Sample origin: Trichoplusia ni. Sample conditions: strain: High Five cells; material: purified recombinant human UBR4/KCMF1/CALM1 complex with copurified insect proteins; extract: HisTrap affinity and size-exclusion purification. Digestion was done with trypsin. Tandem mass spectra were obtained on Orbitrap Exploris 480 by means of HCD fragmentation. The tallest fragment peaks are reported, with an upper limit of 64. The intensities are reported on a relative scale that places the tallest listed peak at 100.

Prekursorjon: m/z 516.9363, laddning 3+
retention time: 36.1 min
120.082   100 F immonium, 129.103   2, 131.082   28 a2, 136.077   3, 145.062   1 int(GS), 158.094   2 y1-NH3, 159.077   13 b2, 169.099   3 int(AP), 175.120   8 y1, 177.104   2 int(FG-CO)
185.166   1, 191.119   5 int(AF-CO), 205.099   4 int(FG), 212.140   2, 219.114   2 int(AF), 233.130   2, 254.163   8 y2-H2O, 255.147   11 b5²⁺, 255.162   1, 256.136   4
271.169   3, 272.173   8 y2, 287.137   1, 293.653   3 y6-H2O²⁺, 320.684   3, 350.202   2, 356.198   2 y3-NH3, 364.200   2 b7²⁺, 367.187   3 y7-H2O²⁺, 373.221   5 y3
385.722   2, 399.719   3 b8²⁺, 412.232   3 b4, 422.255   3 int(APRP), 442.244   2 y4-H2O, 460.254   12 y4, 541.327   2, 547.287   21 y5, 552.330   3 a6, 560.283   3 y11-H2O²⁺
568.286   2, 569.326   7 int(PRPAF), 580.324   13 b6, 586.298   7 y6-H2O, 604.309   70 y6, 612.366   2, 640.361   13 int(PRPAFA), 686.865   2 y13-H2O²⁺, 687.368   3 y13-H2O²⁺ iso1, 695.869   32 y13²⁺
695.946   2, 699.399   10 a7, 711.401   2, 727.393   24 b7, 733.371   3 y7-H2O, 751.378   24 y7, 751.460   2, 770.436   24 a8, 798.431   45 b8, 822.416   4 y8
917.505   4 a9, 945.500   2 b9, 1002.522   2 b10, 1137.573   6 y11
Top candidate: SAPRPAFAFGSSTPR
ID confidence: near certain, 99%
Modifications: none
Formula: C69H105N21O20
Calculated mass: 1547.7845 Da
Precursor error: +1.7 ppm
Cleavages seen: 12 of 14
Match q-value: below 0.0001
Protein: Uncharacterized abhydrolase domain-containing protein DDB_G0269086-like (LOC113499605, A0A7E5W617)
Location: 108-122
Taxon: Trichoplusia ni
Precursor neutral mass: 1547.787 Da